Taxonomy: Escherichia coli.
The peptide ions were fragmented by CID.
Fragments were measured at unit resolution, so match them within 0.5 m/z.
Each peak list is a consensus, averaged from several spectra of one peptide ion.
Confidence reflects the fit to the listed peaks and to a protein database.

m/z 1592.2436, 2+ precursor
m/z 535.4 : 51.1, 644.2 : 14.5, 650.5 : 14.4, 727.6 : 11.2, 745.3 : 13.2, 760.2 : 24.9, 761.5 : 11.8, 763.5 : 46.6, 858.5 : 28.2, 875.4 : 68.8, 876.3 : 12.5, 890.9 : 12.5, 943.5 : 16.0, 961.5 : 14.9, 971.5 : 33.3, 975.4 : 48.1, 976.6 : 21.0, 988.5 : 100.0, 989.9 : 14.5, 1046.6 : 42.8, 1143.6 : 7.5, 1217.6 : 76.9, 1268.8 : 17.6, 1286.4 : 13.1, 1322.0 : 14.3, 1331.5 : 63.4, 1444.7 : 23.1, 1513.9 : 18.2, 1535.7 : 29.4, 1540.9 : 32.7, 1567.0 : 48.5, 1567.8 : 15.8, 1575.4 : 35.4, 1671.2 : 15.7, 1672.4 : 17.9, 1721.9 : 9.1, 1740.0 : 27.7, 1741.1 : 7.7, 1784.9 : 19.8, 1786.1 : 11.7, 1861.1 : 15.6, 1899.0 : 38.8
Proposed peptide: NFFDHVDIPAENINLLNGNAPDIDAEC(cam)R
Confidence in the match: 99%
Alternatives: -
Monoisotopic mass: 3182.4727 Da | Species: Escherichia coli | Order not shown by the fragments: F2-V6, P9-E11, I13-L15, G18-N19, P21-D22, A25-R28
Fragment matches: 535.4 is y_4+, 644.2 is b_5-NH3+, 650.5 is y_5+, 745.3 is y_6-H2O+, 760.2 is b_6+, 763.5 is y_6+, 858.5 is b_7-NH3+, 875.4 is b_7+, 876.3 is b_7+ isotope, 971.5 is b_8-NH3+, 975.4 is y_8+, 976.6 is y_8+ isotope, 988.5 is b_8+, 1046.6 is y_9+, 1143.6 is y_10-NH3+, 1217.6 is y_11+, 1268.8 is b_11-NH3+, 1331.5 is y_12+, 1444.7 is y_13+, 1535.7 is y_27++, 1721.9 is b_15-H2O+, 1740.0 is b_15+, 1741.1 is b_15+ isotope, 1784.9 is y_16+, 1786.1 is y_16+ isotope, 1899.0 is y_17+